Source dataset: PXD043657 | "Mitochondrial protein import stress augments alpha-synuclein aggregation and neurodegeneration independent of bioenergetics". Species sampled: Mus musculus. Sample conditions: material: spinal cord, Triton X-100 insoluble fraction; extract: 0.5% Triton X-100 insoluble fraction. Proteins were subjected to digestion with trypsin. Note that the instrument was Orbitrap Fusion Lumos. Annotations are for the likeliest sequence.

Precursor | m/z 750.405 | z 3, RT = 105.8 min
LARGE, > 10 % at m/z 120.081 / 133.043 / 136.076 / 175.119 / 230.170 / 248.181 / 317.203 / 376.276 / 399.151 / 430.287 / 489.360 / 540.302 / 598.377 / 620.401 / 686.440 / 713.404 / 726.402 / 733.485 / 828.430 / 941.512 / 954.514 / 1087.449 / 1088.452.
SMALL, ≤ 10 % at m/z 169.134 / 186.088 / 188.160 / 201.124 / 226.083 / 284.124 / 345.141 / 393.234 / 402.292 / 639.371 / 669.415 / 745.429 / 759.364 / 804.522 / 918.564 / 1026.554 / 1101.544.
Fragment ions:
m/z 828.430: b6
m/z 376.276: y1
m/z 230.170: whole tag
m/z 430.287: b2
m/z 620.401: y3
m/z 489.360: y2
m/z 941.512: b7
m/z 733.485: y4
m/z 317.203: b1
m/z 133.043: imm. C(cam)
m/z 713.404: b5
m/z 598.377: b4
m/z 399.151: int PADD
m/z 918.564: y6
m/z 402.292: a2
m/z 186.088: int NA
m/z 1101.544: b8
m/z 284.124: int PAD
m/z 345.141: int TEN
m/z 804.522: y5
Assignment: [+229.1629]-SLPADDLC[+57.0215]TENAIMLK[+229.1629]
Est. probability: 0.99
Mods: a TMT 6/10/11-plex tag on the N-terminus, carbamidomethylation on C8 and a TMT 6/10/11-plex tag on K16; Molecular formula: C91[13C]8H167N21[15N]2O31S2; Bond coverage: 13 of 15; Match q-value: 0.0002; Source protein: Cytoplasmic dynein 1 heavy chain 1 (Dync1h1, Q9JHU4); Specificity: one end was not made by the enzyme